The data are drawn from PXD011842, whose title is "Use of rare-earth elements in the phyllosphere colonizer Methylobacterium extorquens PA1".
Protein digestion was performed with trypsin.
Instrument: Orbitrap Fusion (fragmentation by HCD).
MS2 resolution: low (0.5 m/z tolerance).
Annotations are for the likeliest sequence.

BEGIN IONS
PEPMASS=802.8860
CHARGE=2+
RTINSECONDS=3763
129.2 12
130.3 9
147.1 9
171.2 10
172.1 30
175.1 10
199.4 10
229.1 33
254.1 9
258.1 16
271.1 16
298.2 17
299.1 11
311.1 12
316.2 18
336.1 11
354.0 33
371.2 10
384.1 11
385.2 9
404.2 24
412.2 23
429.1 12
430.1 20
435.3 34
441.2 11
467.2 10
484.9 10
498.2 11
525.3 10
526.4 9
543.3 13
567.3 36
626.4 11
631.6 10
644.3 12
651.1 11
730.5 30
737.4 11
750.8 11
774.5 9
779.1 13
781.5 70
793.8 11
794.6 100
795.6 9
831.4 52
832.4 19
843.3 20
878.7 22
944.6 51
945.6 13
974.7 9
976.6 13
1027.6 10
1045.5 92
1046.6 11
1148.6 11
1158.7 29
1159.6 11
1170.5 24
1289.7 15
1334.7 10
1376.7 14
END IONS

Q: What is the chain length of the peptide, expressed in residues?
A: 15 residues in total.

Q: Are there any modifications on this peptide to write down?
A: No, there is none to report.

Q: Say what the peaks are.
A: y1 = 147.1, y4 = 404.2, y5 = 567.3, y6 = 730.5, y7 = 831.4, y8 = 944.6, y9 = 1045.5, y10 = 1158.7, y11 = 1289.7, y12 = 1376.7, b2 = 172.1, b3 = 229.1, b4 = 316.2, b8 = 774.5, y1-H2O = 129.2, b4-H2O = 298.2, b5-H2O = 429.1, b6-NH3 = 543.3, b7-NH3 = 644.3, parent-H2O^2 = 793.8, y7+i = 832.4, y8+i = 945.6, y9+i = 1046.6, y10+i = 1159.6

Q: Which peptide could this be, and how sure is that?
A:
- NGGSMLTLTYYGAEK [near certain, 99%]

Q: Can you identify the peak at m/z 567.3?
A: Ion y5 is the peak at m/z 567.3: the last 5 residues (YGAEK), charge 1+.

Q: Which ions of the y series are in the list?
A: y1, y4, y5, y6, y7, y8, y9, y10, y11 and y12.

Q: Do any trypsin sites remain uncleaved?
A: Count: 0.

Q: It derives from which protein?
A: Enoyl-[acyl-carrier-protein] reductase [NADH] (Mchl_4661, B7KQ42), residues 143 to 157.